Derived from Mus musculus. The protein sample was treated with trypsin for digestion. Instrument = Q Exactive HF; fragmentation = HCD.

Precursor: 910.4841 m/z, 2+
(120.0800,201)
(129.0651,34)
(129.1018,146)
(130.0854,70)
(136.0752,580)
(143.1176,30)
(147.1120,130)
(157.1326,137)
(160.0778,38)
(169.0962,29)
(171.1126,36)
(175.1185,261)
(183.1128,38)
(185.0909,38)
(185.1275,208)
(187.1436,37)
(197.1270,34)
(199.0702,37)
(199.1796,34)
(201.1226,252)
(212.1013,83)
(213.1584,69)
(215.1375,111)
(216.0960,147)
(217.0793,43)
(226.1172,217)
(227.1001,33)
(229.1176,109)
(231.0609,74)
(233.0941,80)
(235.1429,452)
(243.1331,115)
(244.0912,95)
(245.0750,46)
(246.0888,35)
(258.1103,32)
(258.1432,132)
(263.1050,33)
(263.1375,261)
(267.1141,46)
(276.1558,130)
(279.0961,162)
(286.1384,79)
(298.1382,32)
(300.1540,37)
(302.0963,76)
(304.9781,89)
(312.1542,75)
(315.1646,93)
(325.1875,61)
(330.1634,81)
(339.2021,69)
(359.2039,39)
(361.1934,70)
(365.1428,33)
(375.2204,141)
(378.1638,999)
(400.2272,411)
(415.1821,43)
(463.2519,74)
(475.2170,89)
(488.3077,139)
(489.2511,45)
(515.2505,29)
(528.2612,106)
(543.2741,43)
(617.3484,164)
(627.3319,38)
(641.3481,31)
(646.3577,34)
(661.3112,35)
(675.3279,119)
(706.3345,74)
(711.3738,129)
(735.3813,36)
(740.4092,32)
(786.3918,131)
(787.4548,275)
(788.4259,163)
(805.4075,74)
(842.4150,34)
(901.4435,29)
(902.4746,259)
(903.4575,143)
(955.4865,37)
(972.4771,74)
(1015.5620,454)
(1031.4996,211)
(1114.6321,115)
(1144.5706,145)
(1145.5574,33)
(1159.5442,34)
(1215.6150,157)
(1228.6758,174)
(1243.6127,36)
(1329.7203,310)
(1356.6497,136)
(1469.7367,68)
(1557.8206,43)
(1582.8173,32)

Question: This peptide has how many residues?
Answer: 16 amino acid residues.

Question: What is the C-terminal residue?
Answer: It is lysine (K).

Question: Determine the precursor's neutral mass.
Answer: Taking the proton mass 1.00728 off the m/z and then multiplying by 2 gives 1818.954 Da.

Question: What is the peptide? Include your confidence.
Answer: VYDITNVLDGIELVEK - confident, 99%

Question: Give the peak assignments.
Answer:
y1-18: 129.1018
y1-17: 130.0854
immonium Y: 136.0752
GI-28 internal: 143.1176
y1: 147.1120
GI internal: 171.1126
IT-28 internal: 187.1436
IT-18 internal: 197.1270
DI-28 internal: 201.1226
VL internal: 213.1584
IT internal: 215.1375
TN internal: 216.0960
DI internal: 229.1176
a2: 235.1429
IE internal: 243.1331
y2-18: 258.1432
b2: 263.1375
y2: 276.1558
YD internal: 279.0961
LDG internal: 286.1384
GIE internal: 300.1540
DIT-18 internal: 312.1542
TNV internal: 315.1646
DIT internal: 330.1634
y3: 375.2204
b3: 378.1638
DGIE internal: 415.1821
y4: 488.3077
y5: 617.3484
b6: 706.3345
y7: 787.4548
b7: 805.4075
y8: 902.4746
y9: 1015.5620
y10: 1114.6321
y11: 1228.6758
y12: 1329.7203
y14: 1557.8206